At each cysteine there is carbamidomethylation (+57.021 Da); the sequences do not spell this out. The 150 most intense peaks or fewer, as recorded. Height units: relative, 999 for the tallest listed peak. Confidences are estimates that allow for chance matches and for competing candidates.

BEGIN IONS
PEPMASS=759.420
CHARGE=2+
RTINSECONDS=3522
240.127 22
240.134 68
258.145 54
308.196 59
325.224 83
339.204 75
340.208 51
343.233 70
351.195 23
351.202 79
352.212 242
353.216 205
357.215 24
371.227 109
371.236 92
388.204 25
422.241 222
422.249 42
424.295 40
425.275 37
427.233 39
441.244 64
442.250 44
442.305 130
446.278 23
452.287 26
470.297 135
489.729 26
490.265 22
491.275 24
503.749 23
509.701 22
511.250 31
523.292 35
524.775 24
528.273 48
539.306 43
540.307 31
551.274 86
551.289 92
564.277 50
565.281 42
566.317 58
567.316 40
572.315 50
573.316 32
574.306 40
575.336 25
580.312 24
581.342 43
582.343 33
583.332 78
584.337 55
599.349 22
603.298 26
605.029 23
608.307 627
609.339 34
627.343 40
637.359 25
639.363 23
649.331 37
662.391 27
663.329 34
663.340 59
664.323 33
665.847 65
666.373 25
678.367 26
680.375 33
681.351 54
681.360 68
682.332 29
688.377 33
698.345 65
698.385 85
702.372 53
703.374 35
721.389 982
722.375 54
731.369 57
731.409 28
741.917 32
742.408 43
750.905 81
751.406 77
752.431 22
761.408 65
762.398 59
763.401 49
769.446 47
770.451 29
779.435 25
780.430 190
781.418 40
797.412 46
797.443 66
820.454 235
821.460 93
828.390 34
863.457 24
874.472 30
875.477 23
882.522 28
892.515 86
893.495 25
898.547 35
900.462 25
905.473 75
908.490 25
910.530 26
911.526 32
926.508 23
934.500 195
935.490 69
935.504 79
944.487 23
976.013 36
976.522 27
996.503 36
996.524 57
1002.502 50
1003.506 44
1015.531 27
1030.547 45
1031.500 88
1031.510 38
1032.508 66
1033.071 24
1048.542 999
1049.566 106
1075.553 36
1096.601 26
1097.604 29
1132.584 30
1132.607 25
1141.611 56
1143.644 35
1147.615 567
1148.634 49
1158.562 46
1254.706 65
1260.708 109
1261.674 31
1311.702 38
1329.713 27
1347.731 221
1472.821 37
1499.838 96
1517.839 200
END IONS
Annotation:
* 240.134 = b3-H2O
* 258.145 = b3
* 343.233 = a4
* 351.202 = y3
* 371.227 = b4
* 422.241 = y4
* 427.233 = internal-VNNV
* 441.244 = internal-LVNN
* 442.305 = a5
* 452.287 = b5-H2O
* 470.297 = b5
* 524.775 = y10 2+
* 551.289 = y5
* 574.306 = y11 2+
* 608.307 = y6
* 665.847 = y13-NH3 2+
* 680.375 = b7-H2O
* 681.360 = b7-NH3
* 698.385 = b7
* 721.389 = y7
* 750.905 = p-NH3 2+
* 751.406 = p-NH3 2+ isotope
* 779.435 = b8-H2O
* 780.430 = b8-NH3
* 797.443 = b8
* 820.454 = y8
* 821.460 = y8 isotope
* 892.515 = b9-H2O
* 910.530 = b9
* 934.500 = y9
* 935.504 = y9 isotope
* 1030.547 = y10-H2O
* 1031.510 = y10-NH3
* 1048.542 = y10
* 1096.601 = b11
* 1097.604 = b11 isotope
* 1147.615 = y11
* 1260.708 = y12
* 1329.713 = y13-H2O
* 1347.731 = y13
* 1517.839 = p
Likeliest peptide: GLSLVNNVLGEAFGK (almost certain)
Modifications: none; Theoretical neutral mass: 1516.8249 Da; Matched intensity: 57%; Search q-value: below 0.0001; Protein's organism: Chryseobacterium nematophagum; Observed mass: 1516.825 Da

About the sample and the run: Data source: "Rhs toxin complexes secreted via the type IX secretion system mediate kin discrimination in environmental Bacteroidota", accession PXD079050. The origin of the sample is Chryseobacterium nematophagum. Experimental condition: material: culture supernatant (secreted proteins); genotype: wild type; time: overnight culture; extract: TCA precipitation. Proteolysis was carried out with trypsin. Acquired on timsTOF HT.